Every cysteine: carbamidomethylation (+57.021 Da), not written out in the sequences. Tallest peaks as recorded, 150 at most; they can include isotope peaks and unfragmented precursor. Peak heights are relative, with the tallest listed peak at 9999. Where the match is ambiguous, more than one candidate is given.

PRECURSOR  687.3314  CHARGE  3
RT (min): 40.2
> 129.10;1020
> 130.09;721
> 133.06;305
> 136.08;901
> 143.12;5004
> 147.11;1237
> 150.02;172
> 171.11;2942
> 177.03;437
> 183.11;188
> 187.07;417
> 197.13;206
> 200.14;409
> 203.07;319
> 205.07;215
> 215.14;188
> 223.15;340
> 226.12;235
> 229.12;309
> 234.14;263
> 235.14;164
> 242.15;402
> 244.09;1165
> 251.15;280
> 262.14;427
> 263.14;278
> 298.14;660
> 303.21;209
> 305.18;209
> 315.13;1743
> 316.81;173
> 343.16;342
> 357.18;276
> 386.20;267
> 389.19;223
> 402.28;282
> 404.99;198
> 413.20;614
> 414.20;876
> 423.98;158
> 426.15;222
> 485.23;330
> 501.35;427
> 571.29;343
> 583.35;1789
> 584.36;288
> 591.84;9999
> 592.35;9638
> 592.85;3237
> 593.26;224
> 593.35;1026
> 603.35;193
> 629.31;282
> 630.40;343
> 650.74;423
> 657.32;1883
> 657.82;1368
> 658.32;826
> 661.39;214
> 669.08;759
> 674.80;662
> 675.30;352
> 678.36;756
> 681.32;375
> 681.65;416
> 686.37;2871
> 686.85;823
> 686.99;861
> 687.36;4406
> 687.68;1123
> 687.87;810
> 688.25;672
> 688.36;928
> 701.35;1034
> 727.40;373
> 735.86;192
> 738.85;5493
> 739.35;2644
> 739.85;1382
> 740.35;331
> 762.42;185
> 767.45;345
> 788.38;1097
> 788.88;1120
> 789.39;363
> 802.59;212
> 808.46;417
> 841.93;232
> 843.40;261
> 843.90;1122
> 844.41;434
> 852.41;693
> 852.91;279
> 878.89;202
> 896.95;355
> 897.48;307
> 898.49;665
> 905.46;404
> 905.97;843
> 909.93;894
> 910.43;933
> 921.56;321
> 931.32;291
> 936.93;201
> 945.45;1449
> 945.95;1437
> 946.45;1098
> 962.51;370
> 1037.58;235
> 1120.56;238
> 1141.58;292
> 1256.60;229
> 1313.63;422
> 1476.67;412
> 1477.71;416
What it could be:
  AVADQVYGDQDMHEVVRK	99%
PTMs: none | Chemical formula: C87H138N26O30S | Monoisotopic mass: 2058.9793 Da | Mass error: -3.4 ppm | Intensity explained: 45% | Bonds covered: 15 of 17 | Protein: OTU domain-containing protein 5 (OTUD5, Q96G74) | Location: 228-245 | Protein's organism: Homo sapiens | Observed mass: 2058.972 Da | Order not fixed by the main ion series: A1-V2, Q10-D11
Peak labels:
738.85  y12^2+
143.12  a2
171.11  b2
739.35  y12^2+ M+1
657.32  y11^2+
315.13  int(ADQ)
945.45  y16^2+
945.95  y16^2+ M+1
739.85  y12^2+ M+2
657.82  y11^2+ M+1
147.11  y1
244.09  int(DQ)
843.90  y14-NH3^2+
788.88  y13^2+ M+1
788.38  y13^2+
129.10  y1-H2O
910.43  y15^2+ M+1
136.08  immonium Y
909.93  y15^2+
414.20  int(VADQ)
658.32  y11^2+ M+2
130.09  y1-NH3
852.41  y14^2+
898.49  y7
844.41  y14-NH3^2+ M+1
501.35  y4
1313.63  y11
187.07  int(AD)
681.65  precursor-H2O^3+ M+1
1476.67  y12
242.15  b3
681.32  precursor-H2O^3+
789.39  y13^2+ M+2
767.45  y6
571.29  y9^2+
630.40  y5
343.16  int(DQV)
740.35  y12^2+ M+3
485.23  b5
229.12  int(EV)
1141.58  y9
402.28  y3
852.91  y14^2+ M+1
263.14  int(VY)
357.18  b4
843.40  y14-H2O^2+
1256.60  y10
303.21  y2
936.93  y16-NH3^2+
235.14  int(VY-CO)

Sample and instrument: Sample organism: Homo sapiens. Sample conditions: strain: HEK293; material: cells; method: affinity purification LC-MS/MS, Q Exactive. The proteins underwent trypsin digestion. MS2 fragmentation method: HCD.